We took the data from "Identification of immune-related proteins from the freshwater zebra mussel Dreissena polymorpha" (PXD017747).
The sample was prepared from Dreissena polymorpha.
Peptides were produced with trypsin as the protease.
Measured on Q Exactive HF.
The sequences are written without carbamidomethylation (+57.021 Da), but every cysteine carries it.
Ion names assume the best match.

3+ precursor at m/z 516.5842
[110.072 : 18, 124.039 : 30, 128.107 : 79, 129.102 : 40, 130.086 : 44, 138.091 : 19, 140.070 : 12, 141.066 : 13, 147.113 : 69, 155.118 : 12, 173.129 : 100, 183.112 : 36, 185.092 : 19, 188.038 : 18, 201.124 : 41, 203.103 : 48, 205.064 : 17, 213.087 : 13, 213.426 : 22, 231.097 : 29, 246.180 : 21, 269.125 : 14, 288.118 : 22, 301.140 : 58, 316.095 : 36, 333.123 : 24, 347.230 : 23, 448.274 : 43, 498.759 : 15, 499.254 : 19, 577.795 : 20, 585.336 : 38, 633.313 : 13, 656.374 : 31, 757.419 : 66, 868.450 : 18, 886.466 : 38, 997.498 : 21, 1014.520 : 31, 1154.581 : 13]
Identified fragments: 147.11 -> y1 +K | 246.18 -> y2 +V | 347.23 -> y3 +T | 448.27 -> y4 +T | 585.34 -> y5 +H | 656.37 -> y6 +A | 757.42 -> y7 +T | 886.47 -> y8 +Q[Deamidated] | 1014.52 -> y9 +Q | 201.12 -> b2 +VT | 129.10 -> y1-H2O | 130.09 -> y1-NH3 | 868.45 -> y8-H2O | 997.50 -> y9-NH3 | 498.76 -> y9-H2O++ | 499.25 -> y9-NH3++ | 1154.58 -> y11-CH4SO | 183.11 -> b2-H2O | 173.13 -> a2 | 185.09 -> int TT-H2O | 203.10 -> int TT | 205.06 -> int GM[Oxidation] | 213.09 -> int TE-H2O | 231.10 -> int TE | 288.12 -> int TEG | 333.12 -> int GM[Oxidation]Q | 110.07 -> imm. H
Leading candidate: VTEGM[Oxidation]QQ[Deamidated]TAHTTVK (98%)
Modifications: oxidation on M5 and deamidation on Q7 | Calculated mass: 1546.7297 Da | Cleavages seen: 10 of 13 | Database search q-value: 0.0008 | Protein's organism: Dreissena polymorpha | Precursor neutral mass: 1546.731 Da